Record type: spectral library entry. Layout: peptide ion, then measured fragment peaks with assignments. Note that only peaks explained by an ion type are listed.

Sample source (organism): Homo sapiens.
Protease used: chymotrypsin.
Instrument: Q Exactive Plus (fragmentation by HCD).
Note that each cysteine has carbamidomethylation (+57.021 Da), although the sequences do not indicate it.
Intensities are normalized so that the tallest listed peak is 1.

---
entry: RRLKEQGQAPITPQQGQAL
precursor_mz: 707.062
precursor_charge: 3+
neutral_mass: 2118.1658
mz: [101.071, 132.102, 186.087, 200.103, 203.139, 226.118, 257.123, 313.185, 314.143, 331.198, 354.177, 371.194, 385.182, 411.198, 498.788, 499.283, 516.277, 534.306, 539.256, 582.833, 610.290, 639.375, 680.893, 689.898, 701.063, 724.362, 741.389, 793.943, 794.448, 802.453, 842.437, 857.974, 866.483, 886.480, 894.993, 950.515, 959.023, 994.543, 1052.567]
intensity: [0.15, 0.24, 0.21, 0.03, 0.33, 0.16, 0.10, 0.06, 0.10, 0.03, 0.17, 0.03, 0.04, 0.08, 0.12, 0.03, 0.05, 0.23, 0.09, 0.04, 0.05, 0.35, 0.60, 1.00, 0.05, 0.02, 0.14, 0.03, 0.05, 0.76, 0.03, 0.04, 0.38, 0.05, 0.35, 0.05, 0.46, 0.11, 0.03]
label: ["Imm-Q", "y1", "internal-QG", "internal-QA", "y2", "internal-PQ", "internal-QQ", "y3-H2O", "internal-QGQ", "y3", "internal-PQQ", "y4-NH3", "internal-QGQA", "internal-PQQG", "b8++", "internal-LKEQ", "y5", "b9++", "internal-PQQGQ", "b10++", "internal-PQQGQA", "b11++", "b12-H2O++", "b12++", "p-H2O+++", "y7-NH3", "y7", "b14-NH3++", "b14-NH3++ isotope", "b14++", "y8", "b15-NH3++", "b15++", "b16-NH3++", "b16++", "b17-NH3++", "b17++", "b18++", "y10"]
How sure: high

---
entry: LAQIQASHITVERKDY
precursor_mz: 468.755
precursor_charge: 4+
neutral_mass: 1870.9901
mz: [101.071, 110.072, 136.076, 157.134, 182.081, 185.129, 313.188, 440.223, 512.269, 523.772, 580.803, 624.318, 659.838, 715.356, 780.408, 780.908, 910.453]
intensity: [0.50, 0.59, 1.00, 0.96, 0.34, 0.41, 0.32, 0.23, 0.24, 0.45, 0.47, 0.30, 0.57, 0.50, 0.56, 0.71, 0.79]
label: ["Imm-Q", "Imm-H", "Imm-Y", "a2", "y1", "b2", "b3", "y11+++", "y8++", "b10-NH3++", "y9++", "y10++", "y11++", "y12-NH3++", "y13++", "y13++ isotope", "y7"]
How sure: high

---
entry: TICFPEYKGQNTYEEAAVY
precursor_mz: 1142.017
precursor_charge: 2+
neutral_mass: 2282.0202
mz: [120.081, 133.043, 136.075, 182.081, 187.144, 197.128, 215.139, 242.149, 272.123, 281.149, 312.118, 330.128, 347.174, 371.192, 375.169, 390.165, 422.154, 493.191, 494.244, 504.228, 518.260, 522.237, 534.198, 703.338, 711.825, 720.335, 748.327, 792.856, 793.359, 857.379, 857.877, 866.382, 893.381, 911.395, 922.402, 930.906, 957.413, 957.918, 966.428, 966.927, 1224.578, 1226.538, 1321.576, 1338.620, 1439.658, 1761.779]
intensity: [0.08, 0.56, 0.17, 0.14, 0.59, 0.05, 0.46, 0.09, 0.10, 0.19, 0.13, 0.15, 0.05, 0.06, 1.00, 0.13, 0.11, 0.06, 0.12, 0.07, 0.12, 0.23, 0.08, 0.06, 0.06, 0.08, 0.05, 0.05, 0.06, 0.05, 0.07, 0.08, 0.08, 0.07, 0.08, 0.11, 0.05, 0.06, 0.05, 0.07, 0.07, 0.05, 0.05, 0.07, 0.05, 0.05]
label: ["Imm-F", "Imm-C(cam)", "Imm-Y", "y1", "a2", "b2-H2O", "b2", "internal-AAV", "internal-EAA", "y2", "internal-EEA-H2O", "internal-EEA", "a3", "internal-EAAV", "b3", "internal-PEY", "internal-YEE", "internal-YEEA", "a4", "b4-H2O", "internal-PEYK", "b4", "internal-CFPE", "internal-PEYKGQ", "b12-NH3++", "b12++", "b6", "b13-H2O++", "b13-NH3++", "b14-H2O++", "b14-NH3++", "b14++", "b7-H2O", "b7", "b15-NH3++", "b15++", "b16-H2O++", "b16-NH3++", "b16++", "b16++ isotope", "b10", "y11-H2O", "b11-NH3", "b11", "b12", "y15"]
How sure: high

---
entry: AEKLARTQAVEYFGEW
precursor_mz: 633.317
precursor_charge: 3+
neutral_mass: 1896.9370
mz: [101.071, 102.055, 120.081, 136.075, 159.092, 173.092, 201.087, 205.097, 313.224, 316.129, 334.140, 485.278, 534.813, 599.333, 680.860, 754.407, 782.917, 898.505, 969.537, 1068.613, 1197.667, 1360.729]
intensity: [0.08, 0.23, 0.84, 0.66, 0.36, 0.09, 0.08, 1.00, 0.08, 0.23, 0.08, 0.11, 0.08, 0.38, 0.18, 0.07, 0.07, 0.07, 0.08, 0.06, 0.20, 0.09]
label: ["Imm-Q", "Imm-E", "Imm-F", "Imm-Y", "Imm-W", "a2", "b2", "y1", "internal-KLA", "y2-H2O", "y2", "b9++", "b10++", "b11++", "b12++", "b13++", "b14++", "b8", "b9", "b10", "b11", "b12"]
How sure: high

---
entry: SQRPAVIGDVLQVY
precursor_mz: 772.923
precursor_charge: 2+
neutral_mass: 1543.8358
mz: [101.071, 136.075, 182.081, 216.098, 263.138, 268.166, 272.124, 281.149, 286.140, 341.217, 372.198, 385.207, 391.196, 462.748, 512.283, 568.824, 632.852, 639.358, 682.387, 752.445, 924.486, 1023.554, 1136.642, 1264.694]
intensity: [0.25, 0.32, 0.39, 0.07, 1.00, 0.08, 0.09, 0.25, 0.09, 0.13, 0.15, 0.11, 0.14, 0.37, 0.51, 0.17, 0.16, 0.24, 0.09, 0.16, 0.73, 0.69, 0.45, 0.39]
label: ["Imm-Q", "Imm-Y", "y1", "b2", "y2-H2O", "internal-PAV", "internal-GDV", "y2", "internal-IGD", "internal-VLQ", "b3", "internal-VIGD", "y3-H2O", "b9++", "b10++", "b11++", "b12++", "b6", "b13++", "b7", "b9", "b10", "b11", "b12"]
How sure: high

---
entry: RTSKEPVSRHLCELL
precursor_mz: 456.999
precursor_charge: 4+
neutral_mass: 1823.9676
mz: [102.055, 110.071, 132.102, 133.043, 245.185, 292.661, 301.666, 345.186, 393.550, 399.725, 403.163, 431.245, 473.283, 484.589, 521.293, 527.603, 565.297, 589.822, 602.325, 646.365, 726.377, 782.383, 790.901]
intensity: [0.18, 0.13, 0.76, 0.07, 0.05, 0.14, 0.20, 0.05, 0.07, 0.08, 0.05, 0.16, 0.14, 0.53, 0.05, 1.00, 0.18, 0.15, 0.20, 0.21, 0.05, 0.05, 0.60]
label: ["Imm-E", "Imm-H", "y1", "Imm-C(cam)", "y2", "b5-H2O++", "b5++", "b3", "b10+++", "b7++", "internal-LCE", "b11+++", "b4", "b12+++", "b9++", "b13+++", "b14+++", "b10++", "b5", "b11++", "b12++", "b13-NH3++", "b13++"]
How sure: high